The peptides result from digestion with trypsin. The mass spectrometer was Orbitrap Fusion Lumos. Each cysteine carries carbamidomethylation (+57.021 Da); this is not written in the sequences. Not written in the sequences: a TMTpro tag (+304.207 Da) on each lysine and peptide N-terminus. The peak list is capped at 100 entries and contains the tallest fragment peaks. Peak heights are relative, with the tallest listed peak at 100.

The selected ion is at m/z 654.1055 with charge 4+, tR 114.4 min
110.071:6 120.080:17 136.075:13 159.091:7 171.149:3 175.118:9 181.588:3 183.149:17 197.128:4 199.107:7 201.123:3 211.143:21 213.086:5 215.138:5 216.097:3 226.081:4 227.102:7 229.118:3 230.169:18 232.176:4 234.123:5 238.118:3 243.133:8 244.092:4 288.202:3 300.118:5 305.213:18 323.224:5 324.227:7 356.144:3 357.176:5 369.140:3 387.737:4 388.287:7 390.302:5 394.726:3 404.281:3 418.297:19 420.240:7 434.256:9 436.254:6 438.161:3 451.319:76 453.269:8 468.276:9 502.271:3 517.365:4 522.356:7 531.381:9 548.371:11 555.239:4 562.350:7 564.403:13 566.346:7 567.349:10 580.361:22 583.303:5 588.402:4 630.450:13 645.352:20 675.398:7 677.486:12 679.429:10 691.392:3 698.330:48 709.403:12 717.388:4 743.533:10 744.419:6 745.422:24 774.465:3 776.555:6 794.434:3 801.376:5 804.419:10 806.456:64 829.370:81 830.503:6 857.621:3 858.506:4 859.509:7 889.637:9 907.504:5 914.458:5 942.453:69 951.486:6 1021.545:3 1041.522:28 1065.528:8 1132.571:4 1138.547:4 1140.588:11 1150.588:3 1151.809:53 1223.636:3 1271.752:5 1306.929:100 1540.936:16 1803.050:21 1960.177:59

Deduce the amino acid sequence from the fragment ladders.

Precursor m/z 654.1055, charge 4+, neutral mass 2612.393 Da.

The y ions, taken from the C-terminus, build up from water plus a proton (19.018):
y1 451.319: +432.301 = K(+304.21)
y2 580.361: +129.042 = E
y3 709.403: +129.042 = E
y4 806.456: +97.053 = P
y5 907.504: +101.048 = T
y6 1021.545: +114.041 = N
y7 1150.588: +129.043 = E
From the end of the y ladder to the whole peptide (MH+): 1462.81 = an unassigned stretch

The b series is read from the N-terminus and starts from a proton (1.007):
b1 468.276: +467.269 = Y with the terminal +304.21
b2 583.303: +115.027 = D
b3 698.330: +115.027 = D
b4 829.370: +131.040 = M
b5 942.453: +113.083 = L/I
b6 1041.522: +99.069 = V
b7 1140.588: +99.066 = V

Between the cleavages of b 1140.588 and y 1150.588, by the precursor mass: 323.23 = an unassigned stretch

Result: YDDMLVV<323.23>ENTPEEK, incomplete where a mass is shown. L stands for leucine or isoleucine, which have the same mass.

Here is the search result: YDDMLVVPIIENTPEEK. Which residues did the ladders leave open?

323.23: PII, 323.221 by calculation
The whole peptide comes to 2612.390 Da, against 2612.393 measured.

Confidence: 99%
Ion assignments:
- 136.075: Imm-Y
- 305.213: whole tag
- 324.227: int PII
- 356.144: int PEE
- 357.176: int IEN
- 394.726: y4-H2O++
- 451.319: y1
- 453.269: int PIIE
- 468.276: b1
- 502.271: y6-H2O++
- 562.350: y2-H2O
- 580.361: y2
- 583.303: b2
- 691.392: y3-H2O
- 698.330: b3
- 709.403: y3
- 801.376: a4
- 806.456: y4
- 829.370: b4
- 907.504: y5
- 914.458: a5
- 942.453: b5
- 1021.545: y6
- 1041.522: b6
- 1132.571: y7-H2O
- 1140.588: b7
- 1150.588: y7